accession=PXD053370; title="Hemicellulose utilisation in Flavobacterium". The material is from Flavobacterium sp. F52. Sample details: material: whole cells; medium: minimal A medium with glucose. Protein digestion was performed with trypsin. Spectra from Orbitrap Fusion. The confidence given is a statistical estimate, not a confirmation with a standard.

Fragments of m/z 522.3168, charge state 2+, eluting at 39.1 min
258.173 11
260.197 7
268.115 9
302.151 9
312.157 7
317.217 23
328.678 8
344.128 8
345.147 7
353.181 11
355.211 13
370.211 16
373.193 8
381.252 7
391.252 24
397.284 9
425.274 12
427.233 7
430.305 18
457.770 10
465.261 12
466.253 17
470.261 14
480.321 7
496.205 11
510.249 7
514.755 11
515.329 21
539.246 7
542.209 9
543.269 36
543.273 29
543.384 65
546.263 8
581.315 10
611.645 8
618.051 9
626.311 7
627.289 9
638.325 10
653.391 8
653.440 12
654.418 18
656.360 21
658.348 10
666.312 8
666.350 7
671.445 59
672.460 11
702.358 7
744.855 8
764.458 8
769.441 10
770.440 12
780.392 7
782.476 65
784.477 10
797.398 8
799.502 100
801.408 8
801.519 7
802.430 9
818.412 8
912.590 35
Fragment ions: 260.197 [y2], 317.217 [y3], 430.305 [y4], 543.384 [y5], 671.445 [y6], 799.502 [y7], 912.590 [y8], 373.193 [b3], 654.418 [y6-NH3], 782.476 [y7-NH3], 370.211 [internal-LQQ]
Candidate sequences:
1. MLQQLLGLK - 99%
Mods: none; Molecular formula: C47H86N12O12S; Precursor error: -1.8 ppm; Backbone bonds with an ion: 7 of 8; Observed mass: 1042.619 Da